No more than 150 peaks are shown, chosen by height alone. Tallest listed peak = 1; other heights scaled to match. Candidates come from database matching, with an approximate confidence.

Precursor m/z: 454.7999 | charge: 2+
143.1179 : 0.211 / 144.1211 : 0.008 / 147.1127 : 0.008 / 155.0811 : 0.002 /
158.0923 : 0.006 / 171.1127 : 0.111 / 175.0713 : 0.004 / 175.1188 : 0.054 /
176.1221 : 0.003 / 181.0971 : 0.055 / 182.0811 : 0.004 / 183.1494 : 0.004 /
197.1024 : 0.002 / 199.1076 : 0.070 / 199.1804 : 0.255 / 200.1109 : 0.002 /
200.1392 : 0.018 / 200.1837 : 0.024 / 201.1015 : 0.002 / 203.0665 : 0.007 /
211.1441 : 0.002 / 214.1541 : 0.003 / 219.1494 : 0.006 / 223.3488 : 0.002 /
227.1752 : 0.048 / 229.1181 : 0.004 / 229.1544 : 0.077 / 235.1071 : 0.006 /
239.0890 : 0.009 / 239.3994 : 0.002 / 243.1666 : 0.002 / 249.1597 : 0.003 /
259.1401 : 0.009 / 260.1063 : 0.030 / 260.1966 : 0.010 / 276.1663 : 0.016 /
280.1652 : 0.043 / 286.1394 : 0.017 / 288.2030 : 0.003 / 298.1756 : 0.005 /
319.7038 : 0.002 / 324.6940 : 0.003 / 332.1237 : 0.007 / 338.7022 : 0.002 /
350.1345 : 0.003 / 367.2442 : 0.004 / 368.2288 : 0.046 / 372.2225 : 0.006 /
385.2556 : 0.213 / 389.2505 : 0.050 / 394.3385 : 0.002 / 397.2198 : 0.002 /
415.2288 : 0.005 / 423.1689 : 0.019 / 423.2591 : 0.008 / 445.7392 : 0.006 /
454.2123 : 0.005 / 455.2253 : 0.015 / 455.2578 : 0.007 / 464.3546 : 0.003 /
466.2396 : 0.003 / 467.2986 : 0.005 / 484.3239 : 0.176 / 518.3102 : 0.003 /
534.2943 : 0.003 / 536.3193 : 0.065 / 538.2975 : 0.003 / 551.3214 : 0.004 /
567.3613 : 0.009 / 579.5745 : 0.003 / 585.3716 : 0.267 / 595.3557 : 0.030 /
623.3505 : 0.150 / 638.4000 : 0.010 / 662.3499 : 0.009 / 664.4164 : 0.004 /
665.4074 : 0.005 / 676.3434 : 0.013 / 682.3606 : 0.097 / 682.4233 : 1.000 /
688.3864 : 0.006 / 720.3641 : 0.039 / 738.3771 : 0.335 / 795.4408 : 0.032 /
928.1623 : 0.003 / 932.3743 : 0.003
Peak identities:
m/z 175.12: y1
m/z 288.20: y2
m/z 385.26: y3
m/z 484.32: y4
m/z 585.37: y5
m/z 682.42: y6
m/z 227.18: b2
m/z 158.09: y1-NH3
m/z 367.24: y3-H2O
m/z 368.23: y3-NH3
m/z 467.30: y4-NH3
m/z 567.36: y5-H2O
m/z 664.42: y6-H2O
m/z 389.25: y7-H2O^2
m/z 199.18: a2
m/z 171.11: int. PT-CO
m/z 181.10: int. PT-H2O
m/z 183.15: int. IP-CO
m/z 199.11: int. PT
m/z 211.14: int. IP
m/z 280.17: int. PTV-H2O
m/z 298.18: int. PTV
m/z 176.12: y1 isotope
m/z 200.11: int. PT isotope
m/z 200.18: a2 isotope
Candidate: LIPTVPLR (prob. 0.90)
Chemical formula: C43H77N11O10
Theoretical neutral mass: 907.5855 Da
Cleavages seen: 6 of 7
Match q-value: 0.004
Species: Mus musculus

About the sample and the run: The specimen is from Mus musculus. The sample: material: RNA pull-down eluate from differentiated neuronal cell lysate; extract: desthiobiotinylated RNA affinity purification. Digestion protease: trypsin. The instrument was Q Exactive HF. Fragment m/z values are singly charged equivalents where a charge could be assigned, and as recorded otherwise.